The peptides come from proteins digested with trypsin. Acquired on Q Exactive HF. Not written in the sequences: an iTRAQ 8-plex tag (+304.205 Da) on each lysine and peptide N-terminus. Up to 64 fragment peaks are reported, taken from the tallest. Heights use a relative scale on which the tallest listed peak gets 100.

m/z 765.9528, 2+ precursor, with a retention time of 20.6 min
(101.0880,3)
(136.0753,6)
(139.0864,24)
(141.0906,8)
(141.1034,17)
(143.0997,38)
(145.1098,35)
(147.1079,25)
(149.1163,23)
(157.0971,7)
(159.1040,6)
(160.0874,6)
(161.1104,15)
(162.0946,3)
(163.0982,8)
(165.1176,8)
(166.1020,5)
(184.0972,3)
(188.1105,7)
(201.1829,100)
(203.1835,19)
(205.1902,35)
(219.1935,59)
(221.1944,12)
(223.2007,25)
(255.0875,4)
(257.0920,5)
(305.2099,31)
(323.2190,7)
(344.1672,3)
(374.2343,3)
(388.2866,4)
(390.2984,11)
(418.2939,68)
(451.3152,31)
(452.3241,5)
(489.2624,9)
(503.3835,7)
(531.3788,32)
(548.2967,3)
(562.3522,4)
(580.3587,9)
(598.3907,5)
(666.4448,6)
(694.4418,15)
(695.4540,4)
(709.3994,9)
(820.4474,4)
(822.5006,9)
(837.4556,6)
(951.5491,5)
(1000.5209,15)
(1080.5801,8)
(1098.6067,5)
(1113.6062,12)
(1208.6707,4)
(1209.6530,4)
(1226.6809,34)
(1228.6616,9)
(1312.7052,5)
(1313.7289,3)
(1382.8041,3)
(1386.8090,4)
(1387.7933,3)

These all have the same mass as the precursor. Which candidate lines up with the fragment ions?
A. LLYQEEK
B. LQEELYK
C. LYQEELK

Answer: A (LLYQEEK). b and y ions matched to peaks: 12 for A, 4 for B and 5 for C.

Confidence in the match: 0.99
Peaks accounted for:
m/z 136.0753: immonium Y
m/z 305.2099: cleaved tag
m/z 390.2984: a1
m/z 418.2939: b1
m/z 451.3152: y1
m/z 503.3835: a2
m/z 531.3788: b2
m/z 548.2967: y6-H2O 2+
m/z 562.3522: y2-H2O
m/z 580.3587: y2
m/z 666.4448: a3
m/z 694.4418: b3
m/z 709.3994: y3
m/z 822.5006: b4
m/z 837.4556: y4
m/z 951.5491: b5
m/z 1000.5209: y5
m/z 1080.5801: b6
m/z 1113.6062: y6